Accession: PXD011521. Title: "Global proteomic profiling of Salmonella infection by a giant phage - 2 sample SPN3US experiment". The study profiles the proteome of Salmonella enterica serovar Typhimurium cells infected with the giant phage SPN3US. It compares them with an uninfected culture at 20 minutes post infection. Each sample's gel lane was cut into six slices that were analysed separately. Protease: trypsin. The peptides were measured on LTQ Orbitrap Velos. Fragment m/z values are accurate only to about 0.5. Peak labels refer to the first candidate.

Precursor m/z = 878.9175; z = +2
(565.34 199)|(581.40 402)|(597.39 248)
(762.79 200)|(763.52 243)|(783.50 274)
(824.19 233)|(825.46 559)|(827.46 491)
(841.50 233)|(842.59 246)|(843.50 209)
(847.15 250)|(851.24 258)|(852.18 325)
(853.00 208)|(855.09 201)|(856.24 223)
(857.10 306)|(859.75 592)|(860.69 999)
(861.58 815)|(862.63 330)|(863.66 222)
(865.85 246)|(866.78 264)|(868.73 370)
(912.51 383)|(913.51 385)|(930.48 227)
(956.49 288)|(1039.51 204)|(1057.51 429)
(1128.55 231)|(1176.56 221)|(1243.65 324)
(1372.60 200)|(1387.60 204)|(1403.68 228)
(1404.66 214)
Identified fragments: 565.34 [y4+] | 827.46 [y6+ +M[Dioxidation]V] | 956.49 [y7+ +E] | 1057.51 [y8+ +T] | 1128.55 [y9+ +A] | 1243.65 [y10+ +D] | 1372.60 [y11+ +E] | 930.48 [b9+] | 1039.51 [y8-H2O+] | 783.50 [b8-H2O+] | 912.51 [b9-H2O+]
Sequences that fit:
1) VATLEDATEM[Dioxidation]VNLYR	0.80
Measured neutral mass: 1755.820 Da